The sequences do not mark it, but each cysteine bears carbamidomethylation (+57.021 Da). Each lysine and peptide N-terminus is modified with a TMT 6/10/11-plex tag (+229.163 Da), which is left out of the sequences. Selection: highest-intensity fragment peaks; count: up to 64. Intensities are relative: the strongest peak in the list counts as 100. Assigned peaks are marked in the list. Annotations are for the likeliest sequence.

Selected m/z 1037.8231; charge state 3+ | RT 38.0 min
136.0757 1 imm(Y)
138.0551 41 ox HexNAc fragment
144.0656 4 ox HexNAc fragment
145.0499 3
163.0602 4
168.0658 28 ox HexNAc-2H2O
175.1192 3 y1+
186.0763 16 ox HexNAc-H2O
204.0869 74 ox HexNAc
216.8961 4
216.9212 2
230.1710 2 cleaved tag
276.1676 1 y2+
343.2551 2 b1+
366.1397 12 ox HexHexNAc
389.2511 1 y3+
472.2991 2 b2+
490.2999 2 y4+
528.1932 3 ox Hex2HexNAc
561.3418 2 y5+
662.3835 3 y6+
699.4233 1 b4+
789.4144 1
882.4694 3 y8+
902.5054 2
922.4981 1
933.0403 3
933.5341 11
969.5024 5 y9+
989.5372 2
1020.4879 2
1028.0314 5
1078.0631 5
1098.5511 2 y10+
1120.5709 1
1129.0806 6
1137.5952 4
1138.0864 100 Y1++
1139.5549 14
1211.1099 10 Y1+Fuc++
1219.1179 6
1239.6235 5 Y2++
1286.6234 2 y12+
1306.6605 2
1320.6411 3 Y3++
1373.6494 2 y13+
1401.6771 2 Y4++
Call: LEN[Glycan:HexNAc2Hex3Fuc1]LSSTESGYTATLTR via the M+1 peak
Estimated confidence: 90%
Competing matches: -
Theoretical neutral mass: 3109.4387 Da; Share of listed intensity explained: 81%; Cleavages seen: 13 of 16; Protein: Lysosomal alpha-glucosidase (Gaa, Q6P7A9)

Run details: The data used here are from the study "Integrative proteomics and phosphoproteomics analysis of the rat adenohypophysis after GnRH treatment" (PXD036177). The material is from Rattus norvegicus. The sample: material: adenohypophysis; multiplexed conditions: negative control and GnRH (gonadorelin) treated. Proteins were subjected to digestion with trypsin. Instrument: Q Exactive HF, HCD.